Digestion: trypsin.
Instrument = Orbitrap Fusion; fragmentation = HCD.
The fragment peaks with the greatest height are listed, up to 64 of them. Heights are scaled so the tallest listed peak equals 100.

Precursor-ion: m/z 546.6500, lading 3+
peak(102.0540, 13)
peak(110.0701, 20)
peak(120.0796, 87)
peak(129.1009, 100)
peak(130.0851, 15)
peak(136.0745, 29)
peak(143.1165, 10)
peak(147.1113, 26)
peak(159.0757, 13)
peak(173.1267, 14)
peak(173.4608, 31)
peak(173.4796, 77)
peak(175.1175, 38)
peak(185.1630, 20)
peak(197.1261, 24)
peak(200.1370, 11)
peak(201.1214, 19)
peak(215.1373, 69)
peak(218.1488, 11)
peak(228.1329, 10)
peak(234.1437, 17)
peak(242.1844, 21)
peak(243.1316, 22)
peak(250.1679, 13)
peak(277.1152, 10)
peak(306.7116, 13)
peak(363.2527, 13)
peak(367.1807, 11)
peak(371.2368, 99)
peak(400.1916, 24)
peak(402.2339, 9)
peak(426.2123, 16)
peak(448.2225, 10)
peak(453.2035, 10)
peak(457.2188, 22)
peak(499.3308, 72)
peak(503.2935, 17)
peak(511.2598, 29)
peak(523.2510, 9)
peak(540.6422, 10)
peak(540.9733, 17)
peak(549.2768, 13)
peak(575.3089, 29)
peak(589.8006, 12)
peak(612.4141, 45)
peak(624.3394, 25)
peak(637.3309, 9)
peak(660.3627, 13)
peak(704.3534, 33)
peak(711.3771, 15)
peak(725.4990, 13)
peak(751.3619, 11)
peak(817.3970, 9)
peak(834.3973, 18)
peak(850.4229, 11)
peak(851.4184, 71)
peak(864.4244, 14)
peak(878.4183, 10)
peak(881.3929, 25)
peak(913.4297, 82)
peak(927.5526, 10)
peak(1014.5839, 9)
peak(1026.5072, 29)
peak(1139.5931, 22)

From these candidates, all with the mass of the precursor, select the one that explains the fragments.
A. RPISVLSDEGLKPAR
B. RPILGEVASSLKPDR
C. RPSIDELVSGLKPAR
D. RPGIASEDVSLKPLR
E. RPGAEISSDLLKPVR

RPGAEISSDLLKPVR, option E.

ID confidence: very high
Marked peaks: 371.2368 y3, 913.4297 b9, 499.3308 y4, 612.4141 y5, 175.1175 y1, 511.2598 b5, 1026.5072 b10, 624.3394 b6, 1139.5931 b11, 457.2188 b9(2+), 540.9733 parent-17(3+), 711.3771 b7, 725.4990 y6, 363.2527 y6(2+), 306.7116 y5(2+), 250.1679 y4(2+), 102.0540 Imm-E, 927.5526 y8, 540.6422 parent-18(3+), 1014.5839 y9